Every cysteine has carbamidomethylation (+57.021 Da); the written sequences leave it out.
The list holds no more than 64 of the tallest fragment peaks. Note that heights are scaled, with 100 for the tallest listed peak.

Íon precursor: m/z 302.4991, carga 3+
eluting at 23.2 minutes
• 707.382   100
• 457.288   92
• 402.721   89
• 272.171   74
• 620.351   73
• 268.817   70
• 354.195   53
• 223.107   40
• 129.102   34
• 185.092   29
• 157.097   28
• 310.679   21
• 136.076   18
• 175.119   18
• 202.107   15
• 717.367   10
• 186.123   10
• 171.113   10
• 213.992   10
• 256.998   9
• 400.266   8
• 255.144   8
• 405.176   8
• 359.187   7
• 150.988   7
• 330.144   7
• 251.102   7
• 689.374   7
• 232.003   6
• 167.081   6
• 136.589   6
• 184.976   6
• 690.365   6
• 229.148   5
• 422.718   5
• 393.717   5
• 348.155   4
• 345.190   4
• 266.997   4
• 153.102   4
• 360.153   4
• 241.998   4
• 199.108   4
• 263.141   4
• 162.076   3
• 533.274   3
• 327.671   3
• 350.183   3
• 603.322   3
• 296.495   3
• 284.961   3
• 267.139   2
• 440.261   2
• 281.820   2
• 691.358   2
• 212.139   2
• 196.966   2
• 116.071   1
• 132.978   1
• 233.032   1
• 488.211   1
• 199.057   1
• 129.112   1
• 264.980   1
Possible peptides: {"TPSYGKPR": "secure, 99%"}
Modified residues: none
Bonds covered: 7 of 7
Precursor neutral mass: 904.475 Da
Order not shown by the fragments: none
Identified fragments: 129.112: immonium R, 136.076: immonium Y, 136.589: y2++, 157.097: internal PS-CO, 167.081: internal PS-H2O, 171.113: a2, 175.119: y1, 185.092: internal PS, 186.123: internal GK, 199.108: b2, 223.107: internal SY-CO, 229.148: y4++, 251.102: internal SY, 255.144: y2-NH3, 268.817: y7+++, 272.171: y2, 296.495: precursor-H2O+++, 310.679: y5++, 330.144: internal PSY-H2O, 345.190: y6-H2O++, 348.155: internal PSY, 354.195: y6++, 393.717: y7-H2O++, 400.266: y3, 402.721: y7++, 405.176: internal PSYG, 440.261: y4-NH3, 457.288: y4, 488.211: b5-H2O, 533.274: internal PSYGK, 603.322: y5-NH3, 620.351: y5, 689.374: y6-H2O, 707.382: y6

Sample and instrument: Source species: Homo sapiens. Proteins were digested with trypsin. Method used for fragmentation: HCD.